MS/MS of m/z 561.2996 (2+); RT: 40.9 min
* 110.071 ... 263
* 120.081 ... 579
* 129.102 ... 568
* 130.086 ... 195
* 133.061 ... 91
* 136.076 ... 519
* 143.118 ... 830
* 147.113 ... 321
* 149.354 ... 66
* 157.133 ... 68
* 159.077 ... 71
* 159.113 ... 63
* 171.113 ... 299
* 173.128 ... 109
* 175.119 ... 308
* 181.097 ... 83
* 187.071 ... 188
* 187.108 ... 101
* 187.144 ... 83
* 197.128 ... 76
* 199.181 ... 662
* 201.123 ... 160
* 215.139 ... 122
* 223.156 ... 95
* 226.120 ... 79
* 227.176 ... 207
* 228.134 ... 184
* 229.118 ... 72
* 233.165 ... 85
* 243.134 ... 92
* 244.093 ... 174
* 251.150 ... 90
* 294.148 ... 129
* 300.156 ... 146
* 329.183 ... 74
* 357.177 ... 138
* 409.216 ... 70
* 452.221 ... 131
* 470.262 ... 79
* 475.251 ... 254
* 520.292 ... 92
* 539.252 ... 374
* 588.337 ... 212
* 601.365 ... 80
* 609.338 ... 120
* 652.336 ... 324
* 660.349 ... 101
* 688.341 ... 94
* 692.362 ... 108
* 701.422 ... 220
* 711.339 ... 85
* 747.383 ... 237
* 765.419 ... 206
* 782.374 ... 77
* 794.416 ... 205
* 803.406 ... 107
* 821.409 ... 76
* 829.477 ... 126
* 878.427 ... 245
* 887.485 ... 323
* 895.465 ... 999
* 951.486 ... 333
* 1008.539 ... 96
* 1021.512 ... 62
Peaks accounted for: no ion series assigned
Candidate: no confident match

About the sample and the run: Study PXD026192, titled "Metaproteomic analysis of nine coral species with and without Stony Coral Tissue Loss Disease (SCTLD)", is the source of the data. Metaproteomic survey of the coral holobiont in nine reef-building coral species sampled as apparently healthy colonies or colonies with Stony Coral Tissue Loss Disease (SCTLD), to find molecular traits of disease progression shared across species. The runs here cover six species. Recorded for this sample: organism: Pseudodiploria clivosa; material: coral nubbin (tissue with skeleton). The proteins underwent trypsin digestion. Acquisition was done on Orbitrap Fusion Lumos.